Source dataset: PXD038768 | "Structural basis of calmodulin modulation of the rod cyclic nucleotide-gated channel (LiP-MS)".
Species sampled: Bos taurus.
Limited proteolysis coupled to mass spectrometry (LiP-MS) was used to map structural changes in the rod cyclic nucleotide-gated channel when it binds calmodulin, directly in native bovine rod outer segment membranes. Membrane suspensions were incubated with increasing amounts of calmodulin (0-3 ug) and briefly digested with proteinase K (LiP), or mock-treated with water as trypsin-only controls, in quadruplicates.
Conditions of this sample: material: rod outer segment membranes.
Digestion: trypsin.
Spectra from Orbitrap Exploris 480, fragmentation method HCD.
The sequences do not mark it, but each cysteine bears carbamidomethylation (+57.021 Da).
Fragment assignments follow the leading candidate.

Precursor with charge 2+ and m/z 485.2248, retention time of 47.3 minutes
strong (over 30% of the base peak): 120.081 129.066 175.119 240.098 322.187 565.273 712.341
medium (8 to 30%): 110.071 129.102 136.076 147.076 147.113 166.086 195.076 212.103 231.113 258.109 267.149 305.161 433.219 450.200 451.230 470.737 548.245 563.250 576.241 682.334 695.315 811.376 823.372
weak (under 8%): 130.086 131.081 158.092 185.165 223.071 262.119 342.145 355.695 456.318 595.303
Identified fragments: y1 = 175.12, y2 = 322.19, y3 = 451.23, y4 = 565.27, y5 = 712.34, b2 = 258.11, y1-17 = 158.09, y2-17 = 305.16, y3-18 = 433.22, y4-17 = 548.25, y5-17 = 695.32, y6-17 = 823.37, b2-18 = 240.10, internal-FN = 262.12, F immonium = 120.08
Potential peptides:
1) EQFNEFR (prob. 0.99)
Modified residues: none | Error: -0.2 ppm | Matched intensity: 58% | Bonds covered: 5 of 6 | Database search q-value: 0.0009 | Organism: Bos taurus | Precursor neutral mass: 968.435 Da